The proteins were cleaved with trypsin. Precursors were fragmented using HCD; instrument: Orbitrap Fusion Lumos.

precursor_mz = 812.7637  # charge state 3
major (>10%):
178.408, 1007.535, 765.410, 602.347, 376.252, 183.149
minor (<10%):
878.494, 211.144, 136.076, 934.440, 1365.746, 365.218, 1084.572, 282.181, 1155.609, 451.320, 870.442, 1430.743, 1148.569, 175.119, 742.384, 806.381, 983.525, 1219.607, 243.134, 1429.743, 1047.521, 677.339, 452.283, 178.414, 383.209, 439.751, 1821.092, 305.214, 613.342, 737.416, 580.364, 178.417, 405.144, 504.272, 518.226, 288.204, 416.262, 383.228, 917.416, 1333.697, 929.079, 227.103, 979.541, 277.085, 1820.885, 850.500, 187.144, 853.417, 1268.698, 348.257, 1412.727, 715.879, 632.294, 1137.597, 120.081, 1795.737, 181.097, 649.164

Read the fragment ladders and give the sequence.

For the precursor at m/z 812.7637 in charge state 3+, the neutral mass is 2435.269 Da.

y series (read from the C-terminus; start 19.018, water plus a proton):
y1 175.119: +156.101 = R
y2 288.204: +113.085 = L/I
y3 416.262: +128.058 = Q
y5 677.339: +261.077 = a gap consistent with C(+57.02) + T, or M(+15.99) + N
y6 806.381: +129.042 = E
y7 934.440: +128.059 = Q
y8 1047.521: +113.081 = L/I
y9 1148.569: +101.048 = T
y10 1219.607: +71.038 = A
y12 1429.743: +210.136 = a gap consistent with L/I + P
From the final y ion to the full peptide (MH+): 1006.53 = a stretch that the mass alone does not identify

b series, N-terminal residue first, counted from a proton (1.007):
b1 376.252: +375.245 = A with the terminal +304.21
b3 602.347: +226.095 = a gap consistent with E + P
b4 765.410: +163.063 = Y
b5 878.494: +113.084 = L/I
b6 1007.535: +129.041 = E

These singly charged ions give only part of the sequence: [TMTpro]-A[226.095]YLE[210.136]ATLQE[261.077]QLR. Each L may be isoleucine.

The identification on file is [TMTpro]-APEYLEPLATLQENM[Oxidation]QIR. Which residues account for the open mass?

The gap of 226.095 is PE, calculated 226.095.
The gap of 210.136 is PL, calculated 210.137.
The gap of 261.077 is NM[Oxidation], calculated 261.078.
Total: 2435.269 Da calculated, 2435.269 Da from the precursor.

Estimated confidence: 99%
Interpreted peaks:
ion	m/z
Imm-Y	136.076
y1	175.119
internal-PLA	282.181
y2	288.204
cleaved tag	305.214
a1	348.257
b1	376.252
internal-PLAT	383.228
y3	416.262
b3	602.347
y5-CH4SO	613.342
internal-PEYLE	632.294
y5	677.339
a4	737.416
y6-CH4SO	742.384
b4	765.410
y6	806.381
a5	850.500
y7-CH4SO	870.442
b5	878.494
y7-NH3	917.416
y7	934.440
a6	979.541
y8-CH4SO	983.525
b6	1007.535
y8	1047.521
y9-CH4SO	1084.572
y9	1148.569
y10-CH4SO	1155.609
y10	1219.607
y11-CH4SO	1268.698
y12-CH4SO	1365.746
y12-NH3	1412.727
y12	1429.743
y12 iso1	1430.743